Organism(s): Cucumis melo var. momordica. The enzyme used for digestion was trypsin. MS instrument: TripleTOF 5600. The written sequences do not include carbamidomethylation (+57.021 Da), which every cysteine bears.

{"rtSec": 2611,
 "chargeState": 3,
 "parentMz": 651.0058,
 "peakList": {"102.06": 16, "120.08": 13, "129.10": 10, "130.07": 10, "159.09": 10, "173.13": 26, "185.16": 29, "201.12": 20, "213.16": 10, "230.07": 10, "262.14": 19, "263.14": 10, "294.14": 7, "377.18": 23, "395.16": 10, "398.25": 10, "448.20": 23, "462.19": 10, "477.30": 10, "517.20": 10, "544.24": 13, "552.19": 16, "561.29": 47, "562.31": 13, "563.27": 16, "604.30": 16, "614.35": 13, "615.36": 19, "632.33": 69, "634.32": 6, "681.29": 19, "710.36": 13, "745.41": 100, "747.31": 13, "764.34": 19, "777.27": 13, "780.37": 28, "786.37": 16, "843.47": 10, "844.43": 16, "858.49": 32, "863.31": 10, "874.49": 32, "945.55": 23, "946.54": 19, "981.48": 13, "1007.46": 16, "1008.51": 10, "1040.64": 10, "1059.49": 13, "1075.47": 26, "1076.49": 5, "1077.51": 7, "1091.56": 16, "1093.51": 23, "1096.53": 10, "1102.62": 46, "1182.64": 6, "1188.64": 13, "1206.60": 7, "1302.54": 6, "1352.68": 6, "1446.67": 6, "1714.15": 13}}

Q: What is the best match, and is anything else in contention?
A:
- LVYNNCLESILALADDK	very likely, 90%

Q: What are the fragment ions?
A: y2 262.14, y4 448.20, y5 561.29, y6 632.33, y7 745.41, y8 858.49, b2 213.16, b6 764.34, b9 1093.51, b10 1206.60, y1-H2O 129.10, b6-NH3 747.31, b9-H2O 1075.47, b9-NH3 1076.49, a2 185.16, int YNNC 552.19

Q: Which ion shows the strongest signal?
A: m/z: 745.41 | Ion: y7 | Description: the last 7 residues (LALADDK), charge 1+

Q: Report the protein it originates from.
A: Dimeric phloem specific lectin PP2 (E5676_scaffold302G00020, A0A5D3CK31), residues 15 to 31.

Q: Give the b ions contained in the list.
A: b2, b6, b9 and b10.